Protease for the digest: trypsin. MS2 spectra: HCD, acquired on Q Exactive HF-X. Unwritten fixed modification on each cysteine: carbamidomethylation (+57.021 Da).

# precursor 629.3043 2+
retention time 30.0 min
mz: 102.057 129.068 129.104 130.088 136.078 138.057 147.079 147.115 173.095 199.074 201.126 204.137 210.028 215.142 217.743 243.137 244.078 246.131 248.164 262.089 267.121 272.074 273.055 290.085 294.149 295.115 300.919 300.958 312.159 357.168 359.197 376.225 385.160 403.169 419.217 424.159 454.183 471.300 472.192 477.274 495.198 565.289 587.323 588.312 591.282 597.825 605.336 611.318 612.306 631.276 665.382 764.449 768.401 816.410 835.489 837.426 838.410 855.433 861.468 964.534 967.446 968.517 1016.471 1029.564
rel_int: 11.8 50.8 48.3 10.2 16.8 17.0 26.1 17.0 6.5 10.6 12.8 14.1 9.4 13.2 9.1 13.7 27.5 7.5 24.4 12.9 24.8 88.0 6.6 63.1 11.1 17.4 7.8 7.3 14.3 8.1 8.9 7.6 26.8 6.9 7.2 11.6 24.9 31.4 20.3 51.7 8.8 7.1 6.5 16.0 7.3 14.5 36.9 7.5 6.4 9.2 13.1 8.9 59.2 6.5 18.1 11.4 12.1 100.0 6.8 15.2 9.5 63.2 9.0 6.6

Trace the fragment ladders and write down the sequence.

A precursor at m/z 629.3043 with charge 2+ means a neutral mass of 1256.594 Da.

y series, reading in from the C-terminus, initial value water plus a proton (19.018):
y1 147.115: +128.097 = K
y2 248.164: +101.049 = T
y3 376.225: +128.061 = Q
y4 477.274: +101.049 = T
y5 605.336: +128.062 = Q
y6 768.401: +163.065 = Y
y7 855.433: +87.032 = S
y8 968.517: +113.084 = L/I
The whole peptide (MH+) lies 289.08 above the last y ion, matching perhaps C(+57.02) + E (order unknown)

b series, read from the N-terminus, starting from a proton (1.007):
b2 290.085: +289.078 = perhaps C(+57.02) + E (order unknown)
b3 403.169: +113.084 = L/I

Combined: {289.078}LSYQTQTK. These steps give only the mass of each gap. L stands for leucine or isoleucine, which have the same mass.

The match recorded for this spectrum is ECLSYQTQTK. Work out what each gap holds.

289.078 Da is EC[Carbamidomethyl], whose residues add up to 289.073.
Peptide mass: 1256.571 Da (calculated).

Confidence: 0.99
Labelled peaks: {"102.057": "a1", "129.104": "y1-H2O", "130.088": "y1-NH3", "136.078": "Imm-Y", "147.115": "y1", "201.126": "LS internal", "248.164": "y2", "262.089": "a2", "272.074": "b2-H2O", "290.085": "b2", "359.197": "y3-NH3", "376.225": "y3", "385.160": "b3-H2O", "403.169": "b3", "419.217": "y7-H2O²⁺", "472.192": "b4-H2O", "477.274": "y4", "587.323": "y5-H2O", "588.312": "y5-NH3", "605.336": "y5", "768.401": "y6", "837.426": "y7-H2O", "838.410": "y7-NH3", "855.433": "y7", "968.517": "y8"}